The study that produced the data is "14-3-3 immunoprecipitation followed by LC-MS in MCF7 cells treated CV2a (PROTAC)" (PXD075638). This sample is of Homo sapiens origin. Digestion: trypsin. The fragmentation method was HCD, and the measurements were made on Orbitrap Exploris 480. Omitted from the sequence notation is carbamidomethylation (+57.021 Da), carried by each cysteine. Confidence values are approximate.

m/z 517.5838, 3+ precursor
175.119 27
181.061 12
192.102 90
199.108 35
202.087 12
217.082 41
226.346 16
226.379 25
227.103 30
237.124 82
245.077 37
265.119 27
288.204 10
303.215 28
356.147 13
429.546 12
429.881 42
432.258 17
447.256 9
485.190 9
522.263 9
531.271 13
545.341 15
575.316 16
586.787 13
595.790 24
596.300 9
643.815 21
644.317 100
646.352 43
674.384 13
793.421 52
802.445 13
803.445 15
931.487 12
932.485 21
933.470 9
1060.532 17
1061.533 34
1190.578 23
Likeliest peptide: YTPEEEQELEKR, high
PTMs: none
Matched intensity: 29%
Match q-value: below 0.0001
Neutral mass: 1549.730 Da
Stretches of unproven order: Y1-T2, P3-E4
Annotation:
175.119 27 y1
181.061 12 unassigned
192.102 90 unassigned
199.108 35 unassigned
202.087 12 unassigned
217.082 41 unassigned
226.346 16 unassigned
226.379 25 unassigned
227.103 30 unassigned
237.124 82 a2
245.077 37 unassigned
265.119 27 b2
288.204 10 unassigned
303.215 28 y2
356.147 13 internal PEE
429.546 12 y10(3+)
429.881 42 unassigned
432.258 17 y3
447.256 9 unassigned
485.190 9 internal PEEE
522.263 9 unassigned
531.271 13 unassigned
545.341 15 y4
575.316 16 unassigned
586.787 13 unassigned
595.790 24 unassigned
596.300 9 unassigned
643.815 21 y10(2+)
644.317 100 unassigned
646.352 43 unassigned
674.384 13 y5
793.421 52 unassigned
802.445 13 y6
803.445 15 unassigned
931.487 12 y7
932.485 21 unassigned
933.470 9 unassigned
1060.532 17 y8
1061.533 34 unassigned
1190.578 23 unassigned